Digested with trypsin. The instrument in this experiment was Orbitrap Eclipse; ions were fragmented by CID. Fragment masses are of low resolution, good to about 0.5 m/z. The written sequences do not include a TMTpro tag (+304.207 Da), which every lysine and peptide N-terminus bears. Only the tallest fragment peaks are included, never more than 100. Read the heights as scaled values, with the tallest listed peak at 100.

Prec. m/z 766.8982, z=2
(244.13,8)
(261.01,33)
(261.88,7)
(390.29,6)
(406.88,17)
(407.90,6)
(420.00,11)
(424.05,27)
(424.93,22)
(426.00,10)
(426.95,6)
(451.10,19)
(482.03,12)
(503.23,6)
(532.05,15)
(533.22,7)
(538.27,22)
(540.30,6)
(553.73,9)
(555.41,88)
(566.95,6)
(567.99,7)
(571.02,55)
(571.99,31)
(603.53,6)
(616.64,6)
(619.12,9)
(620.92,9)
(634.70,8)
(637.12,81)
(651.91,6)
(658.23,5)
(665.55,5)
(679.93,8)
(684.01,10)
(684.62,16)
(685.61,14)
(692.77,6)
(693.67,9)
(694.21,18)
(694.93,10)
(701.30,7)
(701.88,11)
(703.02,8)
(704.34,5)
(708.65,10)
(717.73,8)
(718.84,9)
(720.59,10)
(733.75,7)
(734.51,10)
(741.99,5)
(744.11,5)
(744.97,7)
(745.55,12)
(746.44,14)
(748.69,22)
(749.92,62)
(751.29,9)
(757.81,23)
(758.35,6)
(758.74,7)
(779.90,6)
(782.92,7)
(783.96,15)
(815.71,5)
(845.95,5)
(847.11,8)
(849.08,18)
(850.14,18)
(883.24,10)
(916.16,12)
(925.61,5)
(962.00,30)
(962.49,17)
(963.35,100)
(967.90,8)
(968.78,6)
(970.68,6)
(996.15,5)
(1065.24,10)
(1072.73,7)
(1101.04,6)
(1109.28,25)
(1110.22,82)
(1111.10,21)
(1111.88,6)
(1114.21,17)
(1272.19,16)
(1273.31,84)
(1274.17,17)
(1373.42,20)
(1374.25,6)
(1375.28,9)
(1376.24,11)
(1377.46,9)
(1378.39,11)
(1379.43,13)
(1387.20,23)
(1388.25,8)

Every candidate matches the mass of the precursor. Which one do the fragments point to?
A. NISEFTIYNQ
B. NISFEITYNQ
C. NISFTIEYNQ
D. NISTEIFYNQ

D: NISTEIFYNQ.

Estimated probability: 99%
Identified fragments: 261.01 y(2)+, 424.05 y(3)+, 532.05 b(2)+, 533.22 b(2)+ isotope, 571.02 y(4)+, 619.12 b(3)+, 684.01 y(5)+, 757.81 parent-H2O++, 962.49 b(6)+, 1114.21 y(9)+